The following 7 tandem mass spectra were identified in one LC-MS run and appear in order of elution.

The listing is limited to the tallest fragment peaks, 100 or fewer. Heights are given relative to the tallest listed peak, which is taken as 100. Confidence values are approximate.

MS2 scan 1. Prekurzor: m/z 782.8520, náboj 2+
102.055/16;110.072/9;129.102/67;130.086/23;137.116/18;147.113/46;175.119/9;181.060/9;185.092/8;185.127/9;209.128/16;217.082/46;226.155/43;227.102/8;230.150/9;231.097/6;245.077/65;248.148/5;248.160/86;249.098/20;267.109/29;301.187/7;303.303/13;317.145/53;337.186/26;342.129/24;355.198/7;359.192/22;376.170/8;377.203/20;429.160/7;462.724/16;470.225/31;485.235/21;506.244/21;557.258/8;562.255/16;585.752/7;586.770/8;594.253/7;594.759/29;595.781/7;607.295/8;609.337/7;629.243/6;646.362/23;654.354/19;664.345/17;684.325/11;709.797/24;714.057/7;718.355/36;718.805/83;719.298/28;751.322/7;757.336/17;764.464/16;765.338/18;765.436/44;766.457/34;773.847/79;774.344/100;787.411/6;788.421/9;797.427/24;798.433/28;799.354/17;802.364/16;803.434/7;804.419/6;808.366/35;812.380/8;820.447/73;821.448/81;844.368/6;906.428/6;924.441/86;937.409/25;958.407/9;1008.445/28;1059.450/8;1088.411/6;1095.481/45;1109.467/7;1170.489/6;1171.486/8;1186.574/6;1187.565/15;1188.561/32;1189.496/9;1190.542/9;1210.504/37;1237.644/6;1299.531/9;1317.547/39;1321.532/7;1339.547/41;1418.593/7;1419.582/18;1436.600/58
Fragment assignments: {"147.11": "y1", "248.16": "y2", "377.20": "y3", "506.24": "y4", "607.30": "y5", "808.37": "y7", "937.41": "y8", "1008.45": "y9", "1095.48": "y10", "1210.50": "y11", "1339.55": "y12", "1436.60": "y13", "718.81": "y13^2", "226.16": "b2", "355.20": "b3", "470.23": "b4", "557.26": "b5", "757.34": "b7", "844.37": "b8", "958.41": "b9", "1059.45": "b10", "594.76": "b11^2", "1317.55": "b12", "1418.59": "b13", "709.80": "b13^2", "129.10": "y1-H2O", "130.09": "y1-NH3", "230.15": "y2-H2O", "359.19": "y3-H2O", "1321.53": "y12-H2O", "1419.58": "y13-NH3", "209.13": "b2-NH3", "337.19": "b3-H2O", "1170.49": "b11-H2O", "1171.49": "b11-NH3", "585.75": "b11-H2O^2", "1299.53": "b12-H2O", "773.85": "precursor-H2O^2", "774.34": "precursor-NH3^2", "217.08": "int(ES)", "227.10": "int(PE)", "231.10": "int(TE)", "245.08": "int(EN(deam))", "342.13": "int(PEN(deam))", "429.16": "int(PEN(deam)S)", "629.24": "int(PEN(deam)SAE)", "102.06": "imm. E"}
Call: KPEN(deam)SAESNTEETK
Confidence in the match: high, 99%

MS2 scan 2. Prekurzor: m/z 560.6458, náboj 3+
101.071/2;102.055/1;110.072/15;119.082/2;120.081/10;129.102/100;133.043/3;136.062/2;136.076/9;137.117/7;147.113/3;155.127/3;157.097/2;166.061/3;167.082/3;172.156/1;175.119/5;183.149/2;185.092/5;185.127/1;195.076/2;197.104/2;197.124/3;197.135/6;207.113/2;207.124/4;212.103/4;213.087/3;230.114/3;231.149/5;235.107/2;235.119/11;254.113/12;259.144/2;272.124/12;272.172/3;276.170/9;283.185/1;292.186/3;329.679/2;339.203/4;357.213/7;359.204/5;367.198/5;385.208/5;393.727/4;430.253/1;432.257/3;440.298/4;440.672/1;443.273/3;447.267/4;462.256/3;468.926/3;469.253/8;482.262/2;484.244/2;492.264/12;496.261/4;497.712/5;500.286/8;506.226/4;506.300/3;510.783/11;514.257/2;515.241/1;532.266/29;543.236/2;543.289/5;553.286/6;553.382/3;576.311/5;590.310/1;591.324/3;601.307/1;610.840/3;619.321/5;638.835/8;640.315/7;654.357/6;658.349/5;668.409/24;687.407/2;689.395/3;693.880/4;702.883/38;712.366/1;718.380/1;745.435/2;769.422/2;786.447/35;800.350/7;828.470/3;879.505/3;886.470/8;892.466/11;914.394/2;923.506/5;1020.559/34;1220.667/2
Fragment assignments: {"147.11": "y1", "447.27": "y4", "576.31": "y5", "689.40": "y6", "786.45": "y7", "393.73": "y7^2", "923.51": "y8", "462.26": "y8^2", "1020.56": "y9", "510.78": "y9^2", "1220.67": "y11", "610.84": "y11^2", "654.36": "y12^2", "702.88": "y13^2", "468.93": "y13^3", "276.17": "b2", "129.10": "y1-H2O", "769.42": "y7-NH3", "693.88": "y13-H2O^2", "259.14": "b2-NH3", "254.11": "int(PSS-H2O)", "272.12": "int(PSS)", "385.21": "int(PSSL)", "482.26": "int(PSSLP)", "484.24": "int(PLEGS)", "619.32": "int(PSSLPH)", "102.06": "imm. E", "110.07": "imm. H", "120.08": "imm. F"}
Call: FKPSSLPHPLEGSRK
Confidence in the match: high, 99%

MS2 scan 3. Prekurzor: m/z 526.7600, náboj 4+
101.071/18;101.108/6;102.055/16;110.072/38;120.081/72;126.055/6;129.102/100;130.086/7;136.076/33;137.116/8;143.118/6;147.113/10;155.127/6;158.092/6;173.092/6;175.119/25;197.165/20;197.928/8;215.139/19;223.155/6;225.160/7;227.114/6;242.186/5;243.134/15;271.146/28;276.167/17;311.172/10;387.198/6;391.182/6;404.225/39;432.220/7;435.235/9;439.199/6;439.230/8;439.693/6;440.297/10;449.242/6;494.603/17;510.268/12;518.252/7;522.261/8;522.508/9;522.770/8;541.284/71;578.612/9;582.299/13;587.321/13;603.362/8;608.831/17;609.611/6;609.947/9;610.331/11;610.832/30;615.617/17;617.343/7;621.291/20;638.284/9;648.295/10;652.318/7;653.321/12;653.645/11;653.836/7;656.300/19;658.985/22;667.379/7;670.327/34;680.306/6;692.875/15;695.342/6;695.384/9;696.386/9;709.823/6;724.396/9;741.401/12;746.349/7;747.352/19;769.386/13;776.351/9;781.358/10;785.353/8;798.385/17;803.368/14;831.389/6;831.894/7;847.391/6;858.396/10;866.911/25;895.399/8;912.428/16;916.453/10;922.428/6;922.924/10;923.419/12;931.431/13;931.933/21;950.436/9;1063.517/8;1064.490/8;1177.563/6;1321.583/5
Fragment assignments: {"175.12": "y1", "276.17": "y2", "404.23": "y3", "541.28": "y4", "271.15": "y4^2", "670.33": "y5", "798.39": "y6", "912.43": "y7", "1321.58": "y10", "709.82": "y11^2", "831.39": "y13^2", "866.91": "y14^2", "931.43": "y15^2", "621.29": "y15^3", "658.99": "y16^3", "242.19": "b2", "449.24": "b8^2", "158.09": "y1-NH3", "387.20": "y3-NH3", "652.32": "y5-H2O", "781.36": "y6-NH3", "391.18": "y6-NH3^2", "895.40": "y7-NH3", "858.40": "y14-NH3^2", "922.43": "y15-H2O^2", "922.92": "y15-NH3^2", "225.16": "b2-NH3", "101.11": "a1", "522.26": "precursor-NH3^4", "215.14": "int(LE-CO)", "243.13": "int(LE)", "101.07": "imm. Q", "102.06": "imm. E", "110.07": "imm. H", "120.08": "imm. F", "522.51": "precursor-NH3^4 13C", "653.32": "y5-H2O 13C", "831.89": "y13^2 13C", "923.42": "y15-NH3^2 13C", "931.93": "y15^2 13C"}
Call: KLEASRPDFFNQEHQTR via the M+1 peak
Confidence in the match: fairly high, 90%

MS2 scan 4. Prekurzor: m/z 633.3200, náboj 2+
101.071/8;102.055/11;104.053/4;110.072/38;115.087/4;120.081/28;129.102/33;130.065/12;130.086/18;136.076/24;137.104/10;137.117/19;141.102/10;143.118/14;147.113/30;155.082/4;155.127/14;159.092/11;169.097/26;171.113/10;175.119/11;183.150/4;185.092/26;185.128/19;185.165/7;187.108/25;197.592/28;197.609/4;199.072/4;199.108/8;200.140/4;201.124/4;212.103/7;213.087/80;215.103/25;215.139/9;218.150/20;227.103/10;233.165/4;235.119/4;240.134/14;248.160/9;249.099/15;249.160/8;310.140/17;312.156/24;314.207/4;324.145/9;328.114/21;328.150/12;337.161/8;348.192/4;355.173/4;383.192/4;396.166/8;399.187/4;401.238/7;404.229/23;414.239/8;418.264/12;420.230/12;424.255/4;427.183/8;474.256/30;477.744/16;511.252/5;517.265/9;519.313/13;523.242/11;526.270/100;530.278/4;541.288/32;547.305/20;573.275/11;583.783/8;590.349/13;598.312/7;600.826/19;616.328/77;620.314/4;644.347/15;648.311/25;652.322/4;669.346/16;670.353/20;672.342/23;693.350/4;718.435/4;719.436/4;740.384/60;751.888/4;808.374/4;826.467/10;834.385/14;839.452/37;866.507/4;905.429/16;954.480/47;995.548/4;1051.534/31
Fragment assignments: {"147.11": "y1", "218.15": "y2", "404.23": "y3", "541.29": "y4", "669.35": "y5", "740.38": "y6", "839.45": "y7", "420.23": "y7^2", "954.48": "y8", "477.74": "y8^2", "1051.53": "y9", "526.27": "y9^2", "583.78": "y10^2", "215.10": "b2", "312.16": "b3", "427.18": "b4", "129.10": "y1-H2O", "130.09": "y1-NH3", "200.14": "y2-H2O", "201.12": "y2-NH3", "652.32": "y5-NH3", "517.27": "y9-H2O^2", "187.11": "a2", "399.19": "a4", "328.11": "int(DPD)", "337.16": "int(AQH)", "383.19": "int(PDVA)", "511.25": "int(PDVAQ)", "523.24": "int(AQHW)", "648.31": "int(PDVAQH)", "101.07": "imm. Q", "110.07": "imm. H", "159.09": "imm. W"}
Call: VDPDVAQHWAK
Confidence in the match: high, 99%

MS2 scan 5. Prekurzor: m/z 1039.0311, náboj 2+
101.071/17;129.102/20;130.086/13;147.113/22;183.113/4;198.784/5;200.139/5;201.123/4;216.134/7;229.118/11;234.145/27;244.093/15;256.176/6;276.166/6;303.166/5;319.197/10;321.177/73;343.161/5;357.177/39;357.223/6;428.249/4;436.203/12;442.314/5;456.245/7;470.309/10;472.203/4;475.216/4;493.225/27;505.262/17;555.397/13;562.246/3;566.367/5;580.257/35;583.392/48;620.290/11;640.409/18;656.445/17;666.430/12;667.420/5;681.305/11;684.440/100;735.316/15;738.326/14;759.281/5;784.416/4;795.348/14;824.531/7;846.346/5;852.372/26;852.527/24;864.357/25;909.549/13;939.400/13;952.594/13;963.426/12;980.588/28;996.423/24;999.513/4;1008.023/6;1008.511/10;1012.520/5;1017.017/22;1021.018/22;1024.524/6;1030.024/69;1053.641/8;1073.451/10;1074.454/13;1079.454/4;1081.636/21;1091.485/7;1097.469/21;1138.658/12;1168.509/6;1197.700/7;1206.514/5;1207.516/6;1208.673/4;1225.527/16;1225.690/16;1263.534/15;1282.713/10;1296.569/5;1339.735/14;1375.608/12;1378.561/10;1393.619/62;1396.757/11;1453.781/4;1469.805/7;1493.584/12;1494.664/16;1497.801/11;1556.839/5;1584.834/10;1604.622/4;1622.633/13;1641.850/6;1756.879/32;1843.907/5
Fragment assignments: {"147.11": "y1", "234.15": "y2", "321.18": "y3", "436.20": "y4", "493.23": "y5", "580.26": "y6", "681.31": "y7", "738.33": "y8", "795.35": "y9", "852.37": "y10", "939.40": "y11", "996.42": "y12", "1097.47": "y13", "1168.51": "y14", "1225.53": "y15", "1296.57": "y16", "1393.62": "y17", "1494.66": "y18", "256.18": "b2", "357.22": "b3", "470.31": "b4", "583.39": "b5", "684.44": "b6", "852.53": "b8", "909.55": "b9", "980.59": "b10", "1081.64": "b11", "1138.66": "b12", "1225.69": "b13", "1282.71": "b14", "1339.74": "b15", "1396.76": "b16", "1497.80": "b17", "1584.83": "b18", "1641.85": "b19", "1756.88": "b20", "1843.91": "b21", "129.10": "y1-H2O", "130.09": "y1-NH3", "216.13": "y2-H2O", "303.17": "y3-H2O", "475.22": "y5-H2O", "562.25": "y6-H2O", "1079.45": "y13-H2O", "1207.52": "y15-H2O", "1375.61": "y17-H2O", "566.37": "b5-NH3", "666.43": "b6-H2O", "1208.67": "b13-NH3", "442.31": "a4", "555.40": "a5", "656.45": "a6", "824.53": "a8", "952.59": "a10", "1053.64": "a11", "1197.70": "a13", "1469.81": "a17", "1556.84": "a18", "1030.02": "precursor-H2O^2", "183.11": "int(VT-H2O)", "201.12": "int(VT)"}
Call: RVTLLTPAGATGSGGGTSGDSSK
Confidence in the match: high, 99%
Looks chimeric with: IDQVEDDGDQVEDDGETAK (2+), giving b2 229.12, y3 319.20, b3 357.18, b4 456.25, y5 505.26, y6 620.29, y7 735.32, y8 864.36, y9 963.43, y10 1091.49, y11 1206.51, y12 1263.53, y13 1378.56, y14 1493.58, y15 1622.63

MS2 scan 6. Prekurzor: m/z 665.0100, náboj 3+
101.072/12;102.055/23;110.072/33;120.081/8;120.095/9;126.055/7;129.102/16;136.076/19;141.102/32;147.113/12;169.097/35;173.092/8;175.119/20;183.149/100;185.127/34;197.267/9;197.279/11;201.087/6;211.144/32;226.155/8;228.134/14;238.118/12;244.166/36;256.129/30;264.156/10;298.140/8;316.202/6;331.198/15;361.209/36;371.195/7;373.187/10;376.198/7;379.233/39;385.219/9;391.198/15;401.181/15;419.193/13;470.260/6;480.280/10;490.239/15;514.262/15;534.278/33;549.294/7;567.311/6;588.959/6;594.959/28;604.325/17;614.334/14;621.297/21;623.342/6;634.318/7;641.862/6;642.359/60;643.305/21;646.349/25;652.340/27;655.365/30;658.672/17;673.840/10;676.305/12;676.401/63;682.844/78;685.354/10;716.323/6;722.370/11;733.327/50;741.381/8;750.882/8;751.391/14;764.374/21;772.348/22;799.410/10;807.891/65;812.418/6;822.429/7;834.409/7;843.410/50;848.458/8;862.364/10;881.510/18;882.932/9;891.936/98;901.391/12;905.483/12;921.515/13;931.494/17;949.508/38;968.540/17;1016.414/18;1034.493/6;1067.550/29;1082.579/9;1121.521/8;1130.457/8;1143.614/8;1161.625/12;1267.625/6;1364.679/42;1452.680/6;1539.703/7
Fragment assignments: {"147.11": "y1", "244.17": "y2", "331.20": "y3", "685.35": "y6", "1067.55": "y9", "534.28": "y9^2", "1267.63": "y11", "634.32": "y11^2", "1364.68": "y12", "682.84": "y12^2", "764.37": "y13^2", "807.89": "y14^2", "843.41": "y15^2", "891.94": "y16^2", "594.96": "y16^3", "211.14": "b2", "379.23": "b4", "129.10": "y1-H2O", "226.16": "y2-H2O", "673.84": "y12-H2O^2", "834.41": "y15-H2O^2", "882.93": "y16-H2O^2", "183.15": "a2", "238.12": "int(PAS-H2O)", "256.13": "int(PAS)", "298.14": "int(PAE)", "419.19": "int(PASY)", "101.07": "imm. Q", "102.06": "imm. E", "136.08": "imm. Y"}
Call: PLPASYPAEPREPQESPK
Confidence in the match: fairly high, 90%

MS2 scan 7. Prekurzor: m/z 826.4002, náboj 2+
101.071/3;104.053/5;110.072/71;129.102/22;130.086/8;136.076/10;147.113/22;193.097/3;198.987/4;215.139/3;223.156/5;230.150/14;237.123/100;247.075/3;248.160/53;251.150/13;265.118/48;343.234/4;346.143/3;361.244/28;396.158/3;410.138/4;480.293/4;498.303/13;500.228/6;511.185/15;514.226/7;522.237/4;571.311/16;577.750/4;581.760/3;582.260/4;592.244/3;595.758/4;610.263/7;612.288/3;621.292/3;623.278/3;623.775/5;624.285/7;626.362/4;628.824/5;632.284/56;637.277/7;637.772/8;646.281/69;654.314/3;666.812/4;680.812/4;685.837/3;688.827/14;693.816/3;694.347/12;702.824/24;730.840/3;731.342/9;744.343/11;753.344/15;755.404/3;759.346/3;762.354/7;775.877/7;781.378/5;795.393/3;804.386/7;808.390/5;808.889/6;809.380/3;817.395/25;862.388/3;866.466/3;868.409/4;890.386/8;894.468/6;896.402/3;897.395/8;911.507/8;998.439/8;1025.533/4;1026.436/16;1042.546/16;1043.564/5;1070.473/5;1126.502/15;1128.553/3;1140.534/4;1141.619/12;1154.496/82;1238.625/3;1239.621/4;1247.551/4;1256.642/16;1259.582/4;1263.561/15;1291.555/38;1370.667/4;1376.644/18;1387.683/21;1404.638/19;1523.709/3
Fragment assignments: {"147.11": "y1", "248.16": "y2", "361.24": "y3", "498.30": "y4", "626.36": "y5", "755.40": "y6", "911.51": "y7", "1042.55": "y8", "1141.62": "y9", "571.31": "y9^2", "1256.64": "y10", "628.82": "y10^2", "1387.68": "y11", "694.35": "y11^2", "775.88": "y12^2", "265.12": "b2", "396.16": "b3", "511.19": "b4", "897.40": "b7", "1026.44": "b8", "1154.50": "b9", "577.75": "b9^2", "1291.56": "b10", "646.28": "b10^2", "1404.64": "b11", "702.82": "b11^2", "753.34": "b12^2", "129.10": "y1-H2O", "130.09": "y1-NH3", "230.15": "y2-H2O", "343.23": "y3-H2O", "480.29": "y4-H2O", "1238.63": "y10-H2O", "1239.62": "y10-NH3", "1370.67": "y11-NH3", "685.84": "y11-NH3^2", "592.24": "b5-H2O", "637.28": "b10-H2O^2", "637.77": "b10-NH3^2", "693.82": "b11-H2O^2", "744.34": "b12-H2O^2", "237.12": "a2", "998.44": "a8", "1126.50": "a9", "1263.56": "a10", "1376.64": "a11", "817.40": "precursor-H2O^2", "215.14": "int(LT)", "223.16": "int(HL-CO)", "247.08": "int(MD)", "251.15": "int(HL)", "346.14": "int(MDV)", "410.14": "int(YMD)", "101.07": "imm. Q", "104.05": "imm. M", "110.07": "imm. H", "136.08": "imm. Y"}
Call: TYMDVMREQHLTK
Confidence in the match: high, 99%

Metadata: Source species: Homo sapiens. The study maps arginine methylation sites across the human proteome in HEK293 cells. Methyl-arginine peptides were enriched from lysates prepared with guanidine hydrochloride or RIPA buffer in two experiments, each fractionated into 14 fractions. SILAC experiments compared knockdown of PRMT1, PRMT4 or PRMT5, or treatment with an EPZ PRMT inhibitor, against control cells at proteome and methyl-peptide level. Protease for the digest: trypsin. The spectra were recorded with HCD fragmentation.